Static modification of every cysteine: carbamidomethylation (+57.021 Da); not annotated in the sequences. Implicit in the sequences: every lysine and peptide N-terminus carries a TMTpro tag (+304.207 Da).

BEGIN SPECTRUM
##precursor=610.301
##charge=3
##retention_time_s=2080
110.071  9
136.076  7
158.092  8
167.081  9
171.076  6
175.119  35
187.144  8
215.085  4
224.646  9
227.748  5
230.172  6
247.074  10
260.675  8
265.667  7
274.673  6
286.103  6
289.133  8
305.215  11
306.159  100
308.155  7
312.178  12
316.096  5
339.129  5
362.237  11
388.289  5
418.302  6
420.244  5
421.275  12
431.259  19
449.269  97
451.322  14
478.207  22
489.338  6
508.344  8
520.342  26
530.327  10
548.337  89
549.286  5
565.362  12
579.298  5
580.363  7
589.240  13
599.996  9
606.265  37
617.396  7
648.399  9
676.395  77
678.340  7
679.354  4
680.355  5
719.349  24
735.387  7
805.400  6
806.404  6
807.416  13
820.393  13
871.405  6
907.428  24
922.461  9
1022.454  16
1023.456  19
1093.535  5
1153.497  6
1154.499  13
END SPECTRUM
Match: GSVQMDSTLQGDMR
Estimated probability: 0.99
Also possible: none
Monoisotopic mass: 1827.8780 Da
Intensity explained: 71%
Backbone bonds with an ion: 12 of 13
Protein match: Eukaryotic translation initiation factor 2D (EIF2D, P41214)
Location: 203-216
Order not shown by the fragments: G11-D12
Assignments: 175.12 -> y1+ +R | 306.16 -> y2+ +M | 478.21 -> y4+ +GD | 606.27 -> y5+ +Q | 719.35 -> y6+ +L | 820.39 -> y7+ +T | 907.43 -> y8+ +S | 1022.45 -> y9+ +D | 1153.50 -> y10+ +M | 362.24 -> b1+ +G | 449.27 -> b2+ +S | 548.34 -> b3+ +V | 676.40 -> b4+ +Q | 922.46 -> b6+ +MD | 158.09 -> y1-NH3+ | 289.13 -> y2-NH3+ | 589.24 -> y5-NH3+ | 431.26 -> b2-H2O+ | 530.33 -> b3-H2O+ | 421.28 -> a2+ | 520.34 -> a3+ | 648.40 -> a4+ | 247.07 -> internal MD | 305.22 -> whole tag | 1023.46 -> y9+ isotope

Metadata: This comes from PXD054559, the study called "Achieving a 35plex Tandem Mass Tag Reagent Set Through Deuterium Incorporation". The sample comes from Homo sapiens. Sample conditions: material: cells. Enzyme used for proteolysis: trypsin. For these spectra the fragmentation method was HCD.